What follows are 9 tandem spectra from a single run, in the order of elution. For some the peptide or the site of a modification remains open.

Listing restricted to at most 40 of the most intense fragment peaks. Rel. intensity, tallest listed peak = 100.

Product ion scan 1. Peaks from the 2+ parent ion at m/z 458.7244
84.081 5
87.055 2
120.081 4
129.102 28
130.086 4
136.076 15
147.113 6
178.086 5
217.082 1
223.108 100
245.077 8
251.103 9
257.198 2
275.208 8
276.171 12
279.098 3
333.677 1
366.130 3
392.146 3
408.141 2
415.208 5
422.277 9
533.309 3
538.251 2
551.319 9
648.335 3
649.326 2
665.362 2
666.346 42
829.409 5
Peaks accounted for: 147.113 (y1+), 275.208 (y2+), 422.277 (y3+), 551.319 (y4+), 666.346 (y5+), 333.677 (y5++), 829.409 (y6+), 415.208 (y6++), 251.103 (b2+), 366.130 (b3+), 129.102 (y1-H2O+), 130.086 (y1-NH3+), 257.198 (y2-H2O+), 533.309 (y4-H2O+), 648.335 (y5-H2O+), 649.326 (y5-NH3+), 223.108 (a2+), 217.082 (internal-N[Deamidated]E-CO), 245.077 (internal-N[Deamidated]E), 276.171 (internal-FK), 279.098 (internal-YN[Deamidated]), 392.146 (internal-N[Deamidated]EF), 408.141 (internal-YN[Deamidated]E), 84.081 (Imm-K-NH3), 120.081 (Imm-F), 136.076 (Imm-Y)
Top hit: SYN[Deamidated]EFKK
P(correct): 99%
Precursor mass error: +0.5 ppm
Observed mass: 915.434 Da
Stretches of unproven order: none

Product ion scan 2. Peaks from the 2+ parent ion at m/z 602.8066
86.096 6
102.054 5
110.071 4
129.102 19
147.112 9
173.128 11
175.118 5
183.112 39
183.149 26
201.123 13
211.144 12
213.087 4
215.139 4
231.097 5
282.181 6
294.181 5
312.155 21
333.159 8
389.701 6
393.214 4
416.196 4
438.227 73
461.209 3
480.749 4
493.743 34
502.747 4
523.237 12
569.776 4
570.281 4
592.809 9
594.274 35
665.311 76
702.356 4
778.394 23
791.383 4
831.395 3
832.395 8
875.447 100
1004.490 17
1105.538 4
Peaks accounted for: 175.118 (y1+), 523.237 (y5+), 594.274 (y6+), 665.311 (y7+), 333.159 (y7++), 778.394 (y8+), 389.701 (y8++), 875.447 (y9+), 438.227 (y9++), 1004.490 (y10+), 502.747 (y10++), 1105.538 (y11+), 201.123 (b2+), 493.743 (y10-H2O++), 183.112 (b2-H2O+), 312.155 (b3-H2O+), 173.128 (a2+), 183.149 (internal-PI-CO), 211.144 (internal-PI), 213.087 (internal-TE-H2O), 231.097 (internal-TE), 282.181 (internal-PIA), 86.096 (Imm-L/I), 102.054 (Imm-E), 110.071 (Imm-H)
Top hit: VTEPIAAN[Ammonia-loss]GHGR
P(correct): 70%
Close rivals: something else (30%)
Observed mass: 1203.599 Da

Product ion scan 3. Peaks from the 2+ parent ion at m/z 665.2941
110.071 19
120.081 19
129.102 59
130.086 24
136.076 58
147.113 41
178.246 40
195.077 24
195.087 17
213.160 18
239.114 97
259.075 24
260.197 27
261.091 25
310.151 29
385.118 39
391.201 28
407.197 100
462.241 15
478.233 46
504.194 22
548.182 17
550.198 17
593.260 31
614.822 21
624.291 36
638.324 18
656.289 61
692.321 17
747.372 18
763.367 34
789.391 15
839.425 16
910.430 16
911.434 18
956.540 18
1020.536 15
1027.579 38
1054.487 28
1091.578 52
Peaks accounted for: 147.113 (y1+), 407.197 (y3+), 478.233 (y4+), 593.260 (y5+), 692.321 (y6+), 763.367 (y7+), 910.430 (y8+), 1054.487 (y10+), 129.102 (y1-H2O+), 130.086 (y1-NH3+), 259.075 (b2-NH3+), 550.198 (b5-NH3+), 656.289 (precursor-H2O++), 120.081 (Imm-F), 911.434 (y8+ M+1)
Top hit: QM[Oxidation]GSFAVDAPM[Dioxidation]K
P(correct): 85%
Close rivals: something else (15%)
Precursor mass error: -0.3 ppm
Observed mass: 1328.574 Da
Stretches of unproven order: Q1-M2, G3-S4, P10-M11

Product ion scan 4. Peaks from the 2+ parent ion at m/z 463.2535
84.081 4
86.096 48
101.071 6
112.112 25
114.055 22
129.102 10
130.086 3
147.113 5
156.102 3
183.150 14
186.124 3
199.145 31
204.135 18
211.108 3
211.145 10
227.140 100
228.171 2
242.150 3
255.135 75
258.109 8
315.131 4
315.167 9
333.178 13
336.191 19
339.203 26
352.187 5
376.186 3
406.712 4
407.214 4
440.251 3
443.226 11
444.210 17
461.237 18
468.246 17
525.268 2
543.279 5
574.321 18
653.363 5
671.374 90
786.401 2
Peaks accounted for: 147.113 (y1+), 204.135 (y2+), 333.178 (y3+), 461.237 (y4+), 574.321 (y5+), 671.374 (y6+), 336.191 (y6++), 786.401 (y7+), 255.135 (b2+), 352.187 (b3+), 129.102 (y1-H2O+), 130.086 (y1-NH3+), 186.124 (y2-H2O+), 315.167 (y3-H2O+), 443.226 (y4-H2O+), 444.210 (y4-NH3+), 653.363 (y6-H2O+), 112.112 (a1+), 227.140 (a2+), 183.150 (internal-PL-CO), 211.145 (internal-PL), 242.150 (internal-LQ), 258.109 (internal-QE), 315.131 (internal-QEG), 339.203 (internal-PLQ), 468.246 (internal-PLQE), 525.268 (internal-PLQEG), 84.081 (Imm-K-NH3), 86.096 (Imm-L/I), 101.071 (Imm-Q)
Top hit: [Delta:H(2)C(2)]-IDPLQEGK
P(correct): 85%
Close rivals: something else (15%)
Precursor mass error: +0.9 ppm
Observed mass: 924.492 Da
Stretches of unproven order: none

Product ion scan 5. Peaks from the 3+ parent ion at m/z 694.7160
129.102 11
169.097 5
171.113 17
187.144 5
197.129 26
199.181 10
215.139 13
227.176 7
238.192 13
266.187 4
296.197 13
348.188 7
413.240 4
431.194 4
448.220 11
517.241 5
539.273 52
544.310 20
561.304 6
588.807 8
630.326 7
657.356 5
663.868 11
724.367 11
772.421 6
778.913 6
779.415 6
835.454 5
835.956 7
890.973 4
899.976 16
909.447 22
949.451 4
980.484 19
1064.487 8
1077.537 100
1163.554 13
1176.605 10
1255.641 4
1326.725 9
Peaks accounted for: 348.188 (y3+), 544.310 (y5+), 772.421 (y7+), 1326.725 (y12+), 663.868 (y12++), 778.913 (y14++), 835.454 (y15++), 899.976 (y16++), 413.240 (b3+), 129.102 (y1-H2O+), 890.973 (y16-H2O++), 266.187 (b2-H2O+), 779.415 (y14++ M+1), 835.956 (y15++ M+1)
Top hit: [Acetyl]-IKELTEPETVKLDPVSNK
P(correct): 35%
Close rivals: IK[Acetyl]ELTEPETVKLDPVSNK (5%); something else (60%)
Observed mass: 2081.126 Da

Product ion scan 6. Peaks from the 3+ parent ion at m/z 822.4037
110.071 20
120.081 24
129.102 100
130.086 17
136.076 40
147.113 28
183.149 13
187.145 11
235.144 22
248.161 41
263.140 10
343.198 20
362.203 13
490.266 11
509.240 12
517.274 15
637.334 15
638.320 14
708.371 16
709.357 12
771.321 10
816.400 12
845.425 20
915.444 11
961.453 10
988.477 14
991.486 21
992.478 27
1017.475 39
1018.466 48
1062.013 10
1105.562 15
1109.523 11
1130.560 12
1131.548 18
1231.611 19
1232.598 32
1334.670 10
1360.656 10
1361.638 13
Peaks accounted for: 147.113 (y1+), 248.161 (y2+), 362.203 (y3+), 637.334 (y5+), 708.371 (y6+), 845.425 (y7+), 1017.475 (y9+), 509.240 (y9++), 1130.560 (y10+), 1231.611 (y11+), 1360.656 (y12+), 1062.013 (y19++), 343.198 (b3+), 490.266 (b4+), 992.478 (b9+), 1105.562 (b10+), 988.477 (b18++), 1109.523 (b20++), 129.102 (y1-H2O+), 130.086 (y1-NH3+), 915.444 (y17-H2O++), 816.400 (precursor-H2O+++), 110.071 (Imm-H), 120.081 (Imm-F)
Top hit: KVDFQGTTN[Deamidated]LETIGDHAFQNTK
P(correct): 65%
Close rivals: KVDFQ[Deamidated]GTTNLETIGDHAFQNTK (20%); something else (15%)
Observed mass: 2464.189 Da

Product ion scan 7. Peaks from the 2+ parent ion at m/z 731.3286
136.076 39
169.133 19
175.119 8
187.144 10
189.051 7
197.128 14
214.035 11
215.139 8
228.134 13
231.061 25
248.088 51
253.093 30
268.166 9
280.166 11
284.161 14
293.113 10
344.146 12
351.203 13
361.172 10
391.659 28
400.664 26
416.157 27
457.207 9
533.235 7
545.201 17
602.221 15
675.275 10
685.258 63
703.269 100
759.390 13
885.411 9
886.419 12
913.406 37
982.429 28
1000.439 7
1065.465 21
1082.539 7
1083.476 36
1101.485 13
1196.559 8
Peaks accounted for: 248.088 (y2+), 361.172 (y3+), 759.390 (y7+), 253.093 (b2+), 416.157 (b3+), 545.201 (b4+), 602.221 (b5+), 703.269 (b6+), 400.664 (b7++), 913.406 (b8+), 457.207 (b8++), 1000.439 (b9+), 1101.485 (b10+), 231.061 (y2-NH3+), 344.146 (y3-NH3+), 685.258 (b6-H2O+), 391.659 (b7-H2O++), 982.429 (b9-H2O+), 1083.476 (b10-H2O+), 1196.559 (b11-H2O+), 675.275 (a6+), 885.411 (a8+), 187.144 (internal-TL-CO), 197.128 (internal-TL-H2O), 215.139 (internal-TL), 228.134 (internal-LN), 293.113 (internal-YE), 136.076 (Imm-Y)
Top hit: DHYEGTPLSTLND
P(correct): 99%
Precursor mass error: +0.5 ppm
Observed mass: 1460.643 Da
Termini: one end was not made by the enzyme
Stretches of unproven order: D1-H2, N12-D13

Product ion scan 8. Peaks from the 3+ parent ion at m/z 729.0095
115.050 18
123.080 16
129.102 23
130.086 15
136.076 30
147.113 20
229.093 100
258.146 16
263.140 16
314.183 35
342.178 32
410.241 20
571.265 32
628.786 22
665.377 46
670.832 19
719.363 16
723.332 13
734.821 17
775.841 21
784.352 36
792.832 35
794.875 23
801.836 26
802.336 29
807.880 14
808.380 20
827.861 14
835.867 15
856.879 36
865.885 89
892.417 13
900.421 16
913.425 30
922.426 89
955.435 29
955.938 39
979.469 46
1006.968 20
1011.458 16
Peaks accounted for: 147.113 (y1+), 734.821 (y12++), 784.352 (y13++), 865.885 (y14++), 922.426 (y15++), 115.050 (b2+), 229.093 (b3+), 342.178 (b4+), 129.102 (y1-H2O+), 130.086 (y1-NH3+), 258.146 (y2-H2O+), 913.425 (y7-NH3+), 775.841 (y13-NH3++), 856.879 (y14-H2O++), 314.183 (a4+), 723.332 (precursor-NH3+++), 263.140 (internal-YV), 136.076 (Imm-Y)
Top hit: GGNLLYVLASDNLYTYNEK, carrying a calcium ion in place of two protons (+37.947 Da) at an undetermined site
P(correct): 40%
Close rivals: something else (60%)
Observed mass: 2184.007 Da

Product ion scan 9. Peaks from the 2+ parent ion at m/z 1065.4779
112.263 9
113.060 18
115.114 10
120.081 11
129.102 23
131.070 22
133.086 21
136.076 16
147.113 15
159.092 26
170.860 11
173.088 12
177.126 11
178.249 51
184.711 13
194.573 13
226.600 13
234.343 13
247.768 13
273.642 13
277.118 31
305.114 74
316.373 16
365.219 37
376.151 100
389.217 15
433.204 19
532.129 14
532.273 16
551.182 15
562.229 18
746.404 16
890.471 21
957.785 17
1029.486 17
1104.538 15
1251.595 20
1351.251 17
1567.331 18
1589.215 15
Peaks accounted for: 147.113 (y1+), 433.204 (y4+), 532.273 (y5+), 746.404 (y7+), 1104.538 (y10+), 1251.595 (y11+), 305.114 (b2+), 376.151 (b3+), 562.229 (b4+), 129.102 (y1-H2O+), 277.118 (a2+), 120.081 (Imm-F), 136.076 (Imm-Y), 159.092 (Imm-W)
Top hit: [Delta:H(2)C(2)]-YDAWSTEFGDWTLVDGNK
P(correct): 90%
Precursor mass error: +1.6 ppm
Observed mass: 2128.941 Da
Stretches of unproven order: Y1-D2, S5-E7, G9-W11, T12-L13, D15-N17

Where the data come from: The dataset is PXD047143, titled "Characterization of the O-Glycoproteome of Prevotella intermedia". The sample was prepared from Prevotella intermedia ATCC 25611 = DSM 20706. Sample details: strain: ATCC 25611. The digest was prepared with trypsin. The mass spectrometer was Orbitrap Fusion Lumos.